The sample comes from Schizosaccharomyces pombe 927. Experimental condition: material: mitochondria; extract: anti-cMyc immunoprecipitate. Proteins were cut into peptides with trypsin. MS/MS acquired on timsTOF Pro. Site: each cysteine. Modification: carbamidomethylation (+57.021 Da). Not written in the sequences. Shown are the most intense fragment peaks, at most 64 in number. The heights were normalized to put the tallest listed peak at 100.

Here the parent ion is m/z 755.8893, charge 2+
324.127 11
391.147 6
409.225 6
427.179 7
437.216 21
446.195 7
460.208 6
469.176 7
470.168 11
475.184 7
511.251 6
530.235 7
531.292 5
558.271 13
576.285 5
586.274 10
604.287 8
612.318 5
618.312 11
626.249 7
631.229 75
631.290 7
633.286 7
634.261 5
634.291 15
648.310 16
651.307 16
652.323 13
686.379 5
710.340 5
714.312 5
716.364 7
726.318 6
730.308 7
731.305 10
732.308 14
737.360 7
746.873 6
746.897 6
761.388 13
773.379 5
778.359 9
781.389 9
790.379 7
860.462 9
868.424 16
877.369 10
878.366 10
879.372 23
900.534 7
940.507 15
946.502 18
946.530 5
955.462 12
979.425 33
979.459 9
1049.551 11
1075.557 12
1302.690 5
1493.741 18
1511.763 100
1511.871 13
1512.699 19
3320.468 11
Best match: HADLPNLVNNFEK
How sure: 0.99
Elemental formula: C67H103N19O21
Calculated mass: 1509.7576 Da
Precursor mass error: +4.3 ppm
Cleavages seen: 7 of 12
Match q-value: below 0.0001
Protein: GPI transamidase component PIG-S homolog (gpi17, Q10351)
Residues: 307-319
Measured neutral mass: 1509.764 Da
Order taken from the database: H1-A2, P5-N6, N9-F11, E12-K13
Peak identities:
324.127 b3
437.216 b4
618.312 b11++
631.290 b6-NH3
634.291 y5-NH3
648.310 b6
651.307 y5
746.873 prec-H2O++
761.388 b7
860.462 b8
1302.690 y11